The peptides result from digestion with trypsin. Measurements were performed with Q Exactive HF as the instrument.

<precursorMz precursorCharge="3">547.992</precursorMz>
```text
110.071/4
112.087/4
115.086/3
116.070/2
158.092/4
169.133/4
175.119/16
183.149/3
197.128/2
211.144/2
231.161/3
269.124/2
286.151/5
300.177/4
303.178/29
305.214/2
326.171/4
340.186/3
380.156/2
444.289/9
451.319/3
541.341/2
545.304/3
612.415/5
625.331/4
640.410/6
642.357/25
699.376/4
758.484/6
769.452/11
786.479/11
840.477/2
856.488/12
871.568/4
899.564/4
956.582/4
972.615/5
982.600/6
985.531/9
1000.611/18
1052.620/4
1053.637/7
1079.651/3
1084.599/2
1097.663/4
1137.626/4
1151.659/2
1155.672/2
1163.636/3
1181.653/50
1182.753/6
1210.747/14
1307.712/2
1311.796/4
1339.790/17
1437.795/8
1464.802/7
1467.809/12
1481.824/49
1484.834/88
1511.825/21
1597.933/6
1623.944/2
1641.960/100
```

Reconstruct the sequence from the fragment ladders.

The precursor sits at m/z 547.992 with charge 3+, so the neutral mass is 1640.954 Da.

Starting from water plus a proton (19.018), the y series reads from the C-terminus:
y1 175.119: +156.101 = R
y2 303.178: +128.059 = Q
y4 545.304: +242.126 = tentatively E + L/I, order unknown
y5 642.357: +97.053 = P
y7 856.488: +214.131 = tentatively L/I + T, order unknown
y8 985.531: +129.043 = E
y9 1084.599: +99.068 = V
y10 1181.653: +97.054 = P
End of the y ladder to MH+: 460.31 = R with the terminal +304.21

Stepping through the b ions from the N-terminus, beginning from a proton (1.007):
b? 786.479: +785.472 = an unread stretch
b? 899.564: +113.085 = L/I
b? 1000.611: +101.047 = T
b? 1097.663: +97.052 = P
b? 1210.747: +113.084 = L/I
b? 1339.790: +129.043 = E
Whole peptide (MH+, less water) minus the last b ion: 284.16 = tentatively Q + R, order unknown

Peptide: [TMTpro]-RPVEITPLEQR | calculated mass: 1640.953 Da. Note that the steps do not separate L from I.

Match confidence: 0.99
Assigned peaks:
- 1641.96: parent
- 1181.65: y10
- 303.18: y2
- 642.36: y5
- 1000.61: b6
- 1339.79: b9
- 175.12: y1
- 1210.75: b8
- 856.49: y7
- 769.45: b4-NH3
- 786.48: b4
- 985.53: y8
- 1182.75: a8
- 982.60: b6-H2O
- 640.41: b3-NH3
- 758.48: a4
- 972.62: a6
- 286.15: y2-NH3
- 625.33: y5-NH3
- 326.17: int PVE
- 112.09: imm(R-NH3)
- 871.57: a5
- 899.56: b5
- 1097.66: b7
- 158.09: y1-NH3
- 1311.80: a9
- 231.16: b1++
- 1079.65: b7-H2O
- 340.19: int PLE
- 545.30: y4
- 1163.64: y10-H2O
- 305.21: intact tag
- 541.34: b2-NH3
- 1084.60: y9